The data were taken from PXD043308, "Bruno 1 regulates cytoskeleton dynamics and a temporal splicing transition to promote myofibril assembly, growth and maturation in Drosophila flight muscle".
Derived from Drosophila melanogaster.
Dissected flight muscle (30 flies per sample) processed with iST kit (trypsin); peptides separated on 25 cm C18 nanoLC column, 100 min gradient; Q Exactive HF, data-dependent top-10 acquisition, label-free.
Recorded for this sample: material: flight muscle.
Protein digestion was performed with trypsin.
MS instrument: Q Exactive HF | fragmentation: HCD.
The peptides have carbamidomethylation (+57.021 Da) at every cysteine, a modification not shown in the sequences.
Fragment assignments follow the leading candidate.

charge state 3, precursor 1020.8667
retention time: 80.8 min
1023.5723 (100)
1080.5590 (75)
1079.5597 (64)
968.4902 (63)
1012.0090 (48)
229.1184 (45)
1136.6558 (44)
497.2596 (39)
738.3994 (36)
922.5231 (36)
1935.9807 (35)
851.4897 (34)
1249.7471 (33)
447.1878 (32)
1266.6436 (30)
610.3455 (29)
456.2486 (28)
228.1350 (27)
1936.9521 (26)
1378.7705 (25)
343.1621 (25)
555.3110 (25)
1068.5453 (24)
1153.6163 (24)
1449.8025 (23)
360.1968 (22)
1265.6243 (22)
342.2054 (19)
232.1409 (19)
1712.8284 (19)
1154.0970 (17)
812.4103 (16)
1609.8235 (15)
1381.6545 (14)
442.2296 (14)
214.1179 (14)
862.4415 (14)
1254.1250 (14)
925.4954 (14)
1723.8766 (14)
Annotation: 232.1409 y2 +GR, 360.1968 y3 +Q, 497.2596 y4 +H, 610.3455 y5 +L, 738.3994 y6 +Q, 851.4897 y7 +L, 922.5231 y8 +A, 1023.5723 y9 +T, 1136.6558 y10 +I, 1249.7471 y11 +L, 1378.7705 y12 +E, 1449.8025 y13 +A, 1609.8235 y14 +C, 1723.8766 y15 +N, 862.4415 y15++, 1935.9807 y17 +PD, 968.4902 y17++, 1012.0090 y18++ +S, 1068.5453 y19++ +L, 1153.6163 y21++ +GL, 229.1184 b2 +DL, 342.2054 b3 +I, 456.2486 b4 +N, 555.3110 b5 +V, 812.4103 b8 +EAG, 925.4954 b9 +L, 214.1179 int NV, 228.1350 int IN, 343.1621 int NVE
Leading candidate: DLINVEAGLLSPDNCAELITALQLHQGR
Probability: 0.99
Could also be: nothing close
Calculated monoisotopic mass: 3059.5710 Da
Matched intensity: 73%
Neutral mass: 3059.578 Da
Stretches of unproven order: D1-L2, E6-A7, P12-D13, G27-R28